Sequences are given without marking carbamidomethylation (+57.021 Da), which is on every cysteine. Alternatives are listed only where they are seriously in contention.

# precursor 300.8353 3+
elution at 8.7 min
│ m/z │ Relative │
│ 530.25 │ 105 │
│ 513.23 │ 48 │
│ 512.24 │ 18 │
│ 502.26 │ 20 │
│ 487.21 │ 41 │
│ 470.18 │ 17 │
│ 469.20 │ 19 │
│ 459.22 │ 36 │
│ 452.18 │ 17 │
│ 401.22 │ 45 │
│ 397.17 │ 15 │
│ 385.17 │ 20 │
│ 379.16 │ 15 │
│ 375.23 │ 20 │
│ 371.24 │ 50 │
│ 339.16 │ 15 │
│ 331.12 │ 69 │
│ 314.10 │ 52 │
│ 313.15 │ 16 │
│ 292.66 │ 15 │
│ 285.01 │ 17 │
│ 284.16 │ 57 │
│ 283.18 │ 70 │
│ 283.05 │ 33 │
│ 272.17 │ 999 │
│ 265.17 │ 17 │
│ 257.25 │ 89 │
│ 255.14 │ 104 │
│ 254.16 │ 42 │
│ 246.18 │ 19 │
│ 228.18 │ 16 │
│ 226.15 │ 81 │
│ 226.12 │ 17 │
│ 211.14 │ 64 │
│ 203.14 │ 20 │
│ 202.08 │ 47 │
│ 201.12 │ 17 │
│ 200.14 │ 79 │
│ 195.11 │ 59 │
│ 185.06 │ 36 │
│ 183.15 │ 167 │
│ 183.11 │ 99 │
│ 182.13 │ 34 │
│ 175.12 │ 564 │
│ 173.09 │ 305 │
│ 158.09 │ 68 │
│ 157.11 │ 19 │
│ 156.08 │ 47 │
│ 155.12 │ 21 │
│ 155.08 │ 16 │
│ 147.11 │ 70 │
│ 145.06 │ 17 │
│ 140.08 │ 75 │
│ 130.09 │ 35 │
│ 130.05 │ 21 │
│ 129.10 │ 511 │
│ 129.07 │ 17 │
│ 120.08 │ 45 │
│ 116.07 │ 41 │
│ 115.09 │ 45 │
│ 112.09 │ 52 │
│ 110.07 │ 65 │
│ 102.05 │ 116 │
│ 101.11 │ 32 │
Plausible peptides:
1. AKSNEVPR [95%]
PTMs: none | Calculated monoisotopic mass: 899.4825 Da | Explained intensity: 53% | Cleavages seen: 5 of 7 | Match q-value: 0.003 | Taxon: Bacillus subtilis | Observed mass: 899.484 Da
Explained peaks: y1 (175.12), y2 (272.17), y3 (371.24), b2 (200.14), b4 (401.22), b5 (530.25), y1-H2O (157.11), y1-NH3 (158.09), y2-H2O (254.16), y2-NH3 (255.14), b2-H2O (182.13), b2-NH3 (183.11), b5-H2O (512.24), b5-NH3 (513.23), a5 (502.26), int. SN (202.08), int. SNE (331.12), int. KSNE (459.22), imm K (101.11), imm E (102.05), imm R-NH3 (112.09)

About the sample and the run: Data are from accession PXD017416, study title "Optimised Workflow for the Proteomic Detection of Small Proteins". This one is from Bacillus subtilis subsp. subtilis str. 168. Experimental condition: strain: 168 trp+; material: cells (intracellular proteins); extract: Lys-C digest; method: Q Exactive, HCD. Fragmentation = HCD.